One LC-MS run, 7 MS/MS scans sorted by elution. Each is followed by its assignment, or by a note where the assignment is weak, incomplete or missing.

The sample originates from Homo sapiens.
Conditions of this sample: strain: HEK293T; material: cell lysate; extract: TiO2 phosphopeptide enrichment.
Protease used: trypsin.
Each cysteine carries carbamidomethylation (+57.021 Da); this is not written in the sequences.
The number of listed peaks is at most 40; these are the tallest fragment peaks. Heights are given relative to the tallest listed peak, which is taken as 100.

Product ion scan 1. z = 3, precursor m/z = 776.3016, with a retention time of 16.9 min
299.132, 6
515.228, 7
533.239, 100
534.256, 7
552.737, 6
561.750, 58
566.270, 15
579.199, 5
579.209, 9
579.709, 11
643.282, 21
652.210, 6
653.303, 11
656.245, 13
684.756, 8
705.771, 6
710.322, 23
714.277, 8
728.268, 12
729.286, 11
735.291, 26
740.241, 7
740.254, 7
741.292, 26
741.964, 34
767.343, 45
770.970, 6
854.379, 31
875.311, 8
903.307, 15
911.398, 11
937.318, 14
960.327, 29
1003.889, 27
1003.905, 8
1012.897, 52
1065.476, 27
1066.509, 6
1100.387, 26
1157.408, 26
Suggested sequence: not identified

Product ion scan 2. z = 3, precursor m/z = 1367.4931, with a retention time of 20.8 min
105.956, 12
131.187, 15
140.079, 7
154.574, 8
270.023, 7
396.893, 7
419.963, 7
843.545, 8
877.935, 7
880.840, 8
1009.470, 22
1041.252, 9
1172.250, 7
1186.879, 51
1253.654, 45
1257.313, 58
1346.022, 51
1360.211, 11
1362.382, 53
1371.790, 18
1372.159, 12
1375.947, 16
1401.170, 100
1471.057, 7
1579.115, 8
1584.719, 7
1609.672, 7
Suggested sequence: not identified

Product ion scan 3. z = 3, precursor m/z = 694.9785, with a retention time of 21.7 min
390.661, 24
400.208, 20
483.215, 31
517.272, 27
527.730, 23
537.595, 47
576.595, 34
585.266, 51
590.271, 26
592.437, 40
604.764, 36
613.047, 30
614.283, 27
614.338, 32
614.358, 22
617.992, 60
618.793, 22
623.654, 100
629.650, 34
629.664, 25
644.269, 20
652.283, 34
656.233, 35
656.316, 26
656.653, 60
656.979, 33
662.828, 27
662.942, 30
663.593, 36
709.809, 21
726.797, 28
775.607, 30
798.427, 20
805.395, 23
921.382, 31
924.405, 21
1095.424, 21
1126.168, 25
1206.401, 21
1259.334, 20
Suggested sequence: unidentified

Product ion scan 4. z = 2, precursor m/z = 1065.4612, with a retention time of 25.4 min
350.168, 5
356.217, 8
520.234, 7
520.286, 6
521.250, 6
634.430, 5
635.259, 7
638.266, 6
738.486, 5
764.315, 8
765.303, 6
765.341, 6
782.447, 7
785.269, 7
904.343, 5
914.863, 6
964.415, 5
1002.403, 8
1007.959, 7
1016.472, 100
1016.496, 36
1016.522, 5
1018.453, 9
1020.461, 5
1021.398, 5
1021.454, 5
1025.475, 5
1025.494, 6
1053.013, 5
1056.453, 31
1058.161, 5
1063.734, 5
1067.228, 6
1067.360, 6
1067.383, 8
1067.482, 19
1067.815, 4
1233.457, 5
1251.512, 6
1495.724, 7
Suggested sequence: unassigned

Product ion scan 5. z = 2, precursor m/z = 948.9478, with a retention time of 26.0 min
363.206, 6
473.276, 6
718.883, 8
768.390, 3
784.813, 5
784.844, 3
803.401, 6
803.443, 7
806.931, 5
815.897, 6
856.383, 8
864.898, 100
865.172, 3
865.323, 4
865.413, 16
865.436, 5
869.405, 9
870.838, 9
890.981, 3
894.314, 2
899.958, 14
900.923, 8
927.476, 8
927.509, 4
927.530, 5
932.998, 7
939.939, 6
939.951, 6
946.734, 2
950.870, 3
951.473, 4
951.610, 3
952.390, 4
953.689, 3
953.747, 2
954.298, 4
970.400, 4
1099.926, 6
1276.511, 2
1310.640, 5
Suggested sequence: none found

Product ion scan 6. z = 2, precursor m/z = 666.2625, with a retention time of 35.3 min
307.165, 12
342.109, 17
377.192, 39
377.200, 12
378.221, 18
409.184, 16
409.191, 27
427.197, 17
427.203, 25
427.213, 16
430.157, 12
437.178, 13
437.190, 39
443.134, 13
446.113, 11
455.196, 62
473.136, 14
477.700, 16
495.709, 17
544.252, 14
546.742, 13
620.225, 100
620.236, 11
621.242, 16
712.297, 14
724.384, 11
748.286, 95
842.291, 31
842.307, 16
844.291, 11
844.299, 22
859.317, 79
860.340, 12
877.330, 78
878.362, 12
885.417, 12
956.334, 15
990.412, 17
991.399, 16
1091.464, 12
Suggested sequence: no confident match

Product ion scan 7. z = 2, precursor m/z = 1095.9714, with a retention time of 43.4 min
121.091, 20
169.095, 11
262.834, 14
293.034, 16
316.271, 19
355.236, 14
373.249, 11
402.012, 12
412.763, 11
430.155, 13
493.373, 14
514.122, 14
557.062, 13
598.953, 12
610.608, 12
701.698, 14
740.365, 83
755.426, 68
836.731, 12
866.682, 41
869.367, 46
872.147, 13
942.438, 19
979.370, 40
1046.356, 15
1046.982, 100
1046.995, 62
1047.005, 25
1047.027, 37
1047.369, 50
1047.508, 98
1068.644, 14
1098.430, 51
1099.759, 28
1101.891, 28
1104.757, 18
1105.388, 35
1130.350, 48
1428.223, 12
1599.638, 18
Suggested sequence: unknown